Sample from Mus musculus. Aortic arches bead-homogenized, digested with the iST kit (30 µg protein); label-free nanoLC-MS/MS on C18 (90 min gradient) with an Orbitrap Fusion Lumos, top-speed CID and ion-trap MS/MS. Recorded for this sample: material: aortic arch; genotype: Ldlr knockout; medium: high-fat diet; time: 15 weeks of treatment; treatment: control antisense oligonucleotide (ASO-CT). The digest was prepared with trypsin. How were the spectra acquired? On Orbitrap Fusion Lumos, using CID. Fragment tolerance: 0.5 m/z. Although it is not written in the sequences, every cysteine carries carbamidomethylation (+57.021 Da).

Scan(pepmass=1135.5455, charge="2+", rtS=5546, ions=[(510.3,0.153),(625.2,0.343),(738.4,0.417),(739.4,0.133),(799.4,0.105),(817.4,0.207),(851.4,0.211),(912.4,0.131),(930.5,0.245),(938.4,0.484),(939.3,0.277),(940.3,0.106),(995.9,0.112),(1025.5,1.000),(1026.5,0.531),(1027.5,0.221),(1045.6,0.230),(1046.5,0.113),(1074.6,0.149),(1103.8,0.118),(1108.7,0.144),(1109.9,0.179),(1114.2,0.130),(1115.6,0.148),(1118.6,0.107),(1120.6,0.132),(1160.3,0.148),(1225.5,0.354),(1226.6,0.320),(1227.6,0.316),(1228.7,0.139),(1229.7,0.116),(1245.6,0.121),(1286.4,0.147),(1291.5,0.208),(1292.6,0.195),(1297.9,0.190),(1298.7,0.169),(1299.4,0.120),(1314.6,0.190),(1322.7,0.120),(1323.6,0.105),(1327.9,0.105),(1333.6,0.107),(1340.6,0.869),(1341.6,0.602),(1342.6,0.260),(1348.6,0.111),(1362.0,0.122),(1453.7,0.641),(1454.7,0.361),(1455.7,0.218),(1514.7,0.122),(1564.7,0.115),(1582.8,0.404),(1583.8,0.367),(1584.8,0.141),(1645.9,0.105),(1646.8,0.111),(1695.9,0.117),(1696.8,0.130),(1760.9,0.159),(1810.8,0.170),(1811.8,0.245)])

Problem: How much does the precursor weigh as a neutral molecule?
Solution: 2269.076 Da, the result of (m/z minus 1.00728) times 2.

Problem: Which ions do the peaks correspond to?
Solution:
y4	510.3
y5	625.2
y6	738.4
y7	851.4
y8	938.4
y9	1025.5
y11	1225.5
y12	1340.6
y13	1453.7
y14	1582.8
y15	1695.9
y16	1810.8
b7	817.4
b8	930.5
b9	1045.6
b11	1245.6
b15	1645.9
b16	1760.9
y10-H2O	1120.6
y14-H2O	1564.7
b7-H2O	799.4
b8-H2O	912.4
b12-H2O	1314.6
b14-H2O	1514.7
y6 isotope	739.4
y8 isotope	939.3
y9 isotope	1026.5
b9 isotope	1046.5
y11 isotope	1226.6
y12 isotope	1341.6
y13 isotope	1454.7
y14 isotope	1583.8
b15 isotope	1646.8
y15 isotope	1696.8

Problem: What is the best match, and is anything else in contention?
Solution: VCSIDLEIDSLSSLLDDM[Oxidation]TK
Probability correct: 99%